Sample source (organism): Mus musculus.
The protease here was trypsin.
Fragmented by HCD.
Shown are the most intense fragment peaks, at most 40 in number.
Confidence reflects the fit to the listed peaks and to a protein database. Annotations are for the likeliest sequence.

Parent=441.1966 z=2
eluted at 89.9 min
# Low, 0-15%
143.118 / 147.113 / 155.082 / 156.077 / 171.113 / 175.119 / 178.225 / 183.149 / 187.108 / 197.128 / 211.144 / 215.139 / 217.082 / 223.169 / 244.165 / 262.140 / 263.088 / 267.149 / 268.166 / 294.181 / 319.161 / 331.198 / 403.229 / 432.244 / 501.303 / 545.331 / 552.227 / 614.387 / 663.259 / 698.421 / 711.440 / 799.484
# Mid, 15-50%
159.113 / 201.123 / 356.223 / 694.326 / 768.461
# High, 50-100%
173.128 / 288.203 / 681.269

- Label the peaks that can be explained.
  175.119 y1; 288.203 y2; 403.229 y3; 552.227 y4; 681.269 y5; 201.123 b2; 663.259 y5-H2O; 173.128 a2

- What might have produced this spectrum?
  {"SIEC[+45.9877]DIR": 0.98}
Likely also present: SVC[+45.9877]LIGDK [z=2] - 147.113 y1; 187.108 b2; 262.140 y2; 319.161 y3; 432.244 y4; 545.331 y5; 694.326 y6